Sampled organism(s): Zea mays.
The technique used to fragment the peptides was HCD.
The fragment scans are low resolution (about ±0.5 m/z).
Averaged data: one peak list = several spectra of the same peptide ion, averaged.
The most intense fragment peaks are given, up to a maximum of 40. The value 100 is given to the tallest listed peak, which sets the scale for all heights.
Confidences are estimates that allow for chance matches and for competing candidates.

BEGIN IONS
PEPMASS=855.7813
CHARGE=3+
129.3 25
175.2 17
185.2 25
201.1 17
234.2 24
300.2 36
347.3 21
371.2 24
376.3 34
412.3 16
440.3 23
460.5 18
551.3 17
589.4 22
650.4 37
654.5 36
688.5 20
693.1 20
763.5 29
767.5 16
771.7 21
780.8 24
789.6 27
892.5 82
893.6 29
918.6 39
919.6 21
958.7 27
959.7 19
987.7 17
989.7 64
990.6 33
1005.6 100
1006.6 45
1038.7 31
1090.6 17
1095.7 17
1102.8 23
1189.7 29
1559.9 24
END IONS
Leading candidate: THPSQ(deam)VIEIPSDASLAETVEILSK 0.99
Elemental formula: C112H185N27O41; Calculated monoisotopic mass: 2564.3221 Da; Intensity explained: 35%; Residues whose order the peaks leave open: T1-I9, P10-A13, S23-K24
Fragment annotation:
  989.7 y9
  918.6 y8
  990.6 y9 iso1
  1189.7 y11
  789.6 y7
  780.8 y15(2+)
  234.2 y2
  1559.9 y15
  1102.8 y10
  589.4 y5
  919.6 y8 iso1
  347.3 y3
  771.7 y15-H2O(2+) or y7-H2O
  688.5 y6
  460.5 y4